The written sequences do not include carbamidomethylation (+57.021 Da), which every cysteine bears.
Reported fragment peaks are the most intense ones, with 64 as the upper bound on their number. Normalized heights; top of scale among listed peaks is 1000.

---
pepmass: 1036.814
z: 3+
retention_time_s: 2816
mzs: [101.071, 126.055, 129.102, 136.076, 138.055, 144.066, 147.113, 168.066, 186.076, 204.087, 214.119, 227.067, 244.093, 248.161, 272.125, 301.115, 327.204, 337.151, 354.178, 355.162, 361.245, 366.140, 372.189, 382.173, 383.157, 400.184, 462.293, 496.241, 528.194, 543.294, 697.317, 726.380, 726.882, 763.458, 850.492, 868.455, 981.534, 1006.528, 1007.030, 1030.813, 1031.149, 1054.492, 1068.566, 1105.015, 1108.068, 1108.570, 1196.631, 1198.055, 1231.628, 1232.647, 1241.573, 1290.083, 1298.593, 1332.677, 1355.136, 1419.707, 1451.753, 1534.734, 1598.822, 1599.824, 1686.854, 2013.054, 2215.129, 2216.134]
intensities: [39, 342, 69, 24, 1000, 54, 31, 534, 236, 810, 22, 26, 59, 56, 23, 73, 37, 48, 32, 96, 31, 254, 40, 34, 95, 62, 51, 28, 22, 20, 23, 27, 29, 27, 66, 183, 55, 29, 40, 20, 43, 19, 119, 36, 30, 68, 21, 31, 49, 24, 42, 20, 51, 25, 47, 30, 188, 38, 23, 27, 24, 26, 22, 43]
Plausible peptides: {"VN[Glycan:HexNAc3Hex3]LSFPSAQSLPASDTHLK selected as M+1": "probable"}
Monoisotopic mass: 3106.4340 Da; Matched intensity: 70%; Bonds covered: 9 of 18; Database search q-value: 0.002; Source protein: Pregnancy zone protein (Pzp, Q61838); Neutral mass: 3107.420 Da (M+1 peak); Stretches of unproven order: V1-N2, P6-A8, P12-L18
Fragment matches: 101.07: Imm-Q, 129.10: y(1)-H2O, 138.06: oxonium HexNAc fragment, 144.07: oxonium HexNAc fragment, 147.11: y(1), 168.07: oxonium HexNAc-2H2O, 186.08: oxonium HexNAc-H2O, 204.09: oxonium HexNAc, 214.12: b(2), 327.20: b(3), 366.14: oxonium HexHexNAc, 528.19: oxonium Hex2HexNAc, 543.29: b(5)-H2O, 726.38: y(14) 2+, 726.88: y(14) 2+ 13C, 868.46: y(8), 981.53: y(9), 1006.53: Y0 2+, 1007.03: Y0 2+ 13C, 1068.57: y(10), 1108.07: Y1 2+, 1108.57: Y1 2+ 13C, 1196.63: y(11), 1451.75: y(14), 1598.82: y(15), 1599.82: y(15) 13C, 2215.13: Y1, 2216.13: Y1 13C

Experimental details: Sample: Mus musculus. Recorded for this sample: material: blood plasma. The protease used was trypsin. Note that fragmentation was by HCD.